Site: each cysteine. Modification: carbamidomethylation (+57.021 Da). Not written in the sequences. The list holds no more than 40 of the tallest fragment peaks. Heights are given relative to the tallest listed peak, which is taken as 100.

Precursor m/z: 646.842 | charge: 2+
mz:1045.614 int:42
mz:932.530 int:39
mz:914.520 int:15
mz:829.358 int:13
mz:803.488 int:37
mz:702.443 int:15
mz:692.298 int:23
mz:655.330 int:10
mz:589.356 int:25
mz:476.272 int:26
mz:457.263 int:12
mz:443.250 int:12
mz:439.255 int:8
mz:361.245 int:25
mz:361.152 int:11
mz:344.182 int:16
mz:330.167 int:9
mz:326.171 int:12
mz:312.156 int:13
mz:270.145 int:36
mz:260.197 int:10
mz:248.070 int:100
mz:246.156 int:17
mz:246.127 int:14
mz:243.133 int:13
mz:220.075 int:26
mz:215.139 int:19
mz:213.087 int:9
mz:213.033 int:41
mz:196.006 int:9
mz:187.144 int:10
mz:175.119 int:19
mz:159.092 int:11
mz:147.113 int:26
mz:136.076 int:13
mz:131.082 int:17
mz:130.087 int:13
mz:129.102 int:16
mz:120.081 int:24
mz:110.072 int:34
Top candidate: SCLETLLDTIK (confident)
Cleavages seen: 9 of 10
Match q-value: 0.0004
Observed mass: 1291.669 Da
Interpreted peaks:
mz:1045.614 int:42 = y9
mz:932.530 int:39 = y8
mz:914.520 int:15 = y8-H2O
mz:829.358 int:13 = ?
mz:803.488 int:37 = y7
mz:702.443 int:15 = y6
mz:692.298 int:23 = ?
mz:655.330 int:10 = ?
mz:589.356 int:25 = y5
mz:476.272 int:26 = y4
mz:457.263 int:12 = internal-LETL
mz:443.250 int:12 = internal-TLLD
mz:439.255 int:8 = ?
mz:361.245 int:25 = y3
mz:361.152 int:11 = b3
mz:344.182 int:16 = internal-LET
mz:330.167 int:9 = internal-LDT
mz:326.171 int:12 = internal-LET-H2O
mz:312.156 int:13 = internal-LDT-H2O
mz:270.145 int:36 = ?
mz:260.197 int:10 = y2
mz:248.070 int:100 = b2
mz:246.156 int:17 = ?
mz:246.127 int:14 = ?
mz:243.133 int:13 = internal-LE
mz:220.075 int:26 = a2
mz:215.139 int:19 = internal-TL
mz:213.087 int:9 = ?
mz:213.033 int:41 = ?
mz:196.006 int:9 = ?
mz:187.144 int:10 = internal-TL-CO
mz:175.119 int:19 = ?
mz:159.092 int:11 = ?
mz:147.113 int:26 = y1
mz:136.076 int:13 = ?
mz:131.082 int:17 = ?
mz:130.087 int:13 = y1-NH3
mz:129.102 int:16 = y1-H2O
mz:120.081 int:24 = ?
mz:110.072 int:34 = ?

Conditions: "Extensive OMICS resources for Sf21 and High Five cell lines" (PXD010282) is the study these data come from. Organisms in this study: Spodoptera frugiperda and Trichoplusia ni. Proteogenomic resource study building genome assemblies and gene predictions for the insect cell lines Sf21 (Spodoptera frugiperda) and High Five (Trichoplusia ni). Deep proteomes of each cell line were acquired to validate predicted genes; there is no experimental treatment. Proteolysis: trypsin. These are deconvoluted peaks, so an ion of higher charge, the precursor included, can appear at its 1+ m/z.